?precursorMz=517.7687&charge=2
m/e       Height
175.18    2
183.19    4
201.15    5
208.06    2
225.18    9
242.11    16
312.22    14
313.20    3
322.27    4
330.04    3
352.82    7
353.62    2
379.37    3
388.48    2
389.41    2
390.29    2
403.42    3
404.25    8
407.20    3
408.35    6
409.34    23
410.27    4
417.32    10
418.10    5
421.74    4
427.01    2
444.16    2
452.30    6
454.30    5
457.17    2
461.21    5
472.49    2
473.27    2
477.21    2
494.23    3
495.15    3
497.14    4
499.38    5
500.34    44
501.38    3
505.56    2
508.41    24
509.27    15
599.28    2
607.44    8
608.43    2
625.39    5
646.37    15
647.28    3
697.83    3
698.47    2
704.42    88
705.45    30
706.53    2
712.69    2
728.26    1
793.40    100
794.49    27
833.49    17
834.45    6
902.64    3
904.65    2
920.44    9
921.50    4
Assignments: y1 at 175.18, y3 at 404.25, y5 at 646.37, y6 at 793.40, y7 2+ at 461.21, b2 at 242.11, b3 at 389.41, y4-H2O at 499.38, b2-NH3 at 225.18, b4-H2O or y4-NH3 at 500.34, y5 M+1 at 647.28, y6 M+1 at 794.49
Peptide candidates:
* LQFELNDR | strong, 95%
Modified residues: none; Error: +3.5 ppm; Intensity explained: 39%; Protein match: Mitochondrial RNA binding protein (Tb08.26A17.830, D6XL11); Measured neutral mass: 1033.523 Da

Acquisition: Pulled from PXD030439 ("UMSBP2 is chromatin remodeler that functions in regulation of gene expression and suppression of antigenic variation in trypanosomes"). In terms of species, the sample is from Trypanosoma brucei. Sample conditions: material: cell lysate; treatment: affinity pull-down with TbUMSBP2 bait; extract: high-salt eluate, SDS-PAGE gel band, tryptic digest. For digestion, trypsin was used. Fragment spectra were generated by CID and measured on LTQ Orbitrap. Fragments were measured at unit resolution, so match them within 0.5 m/z.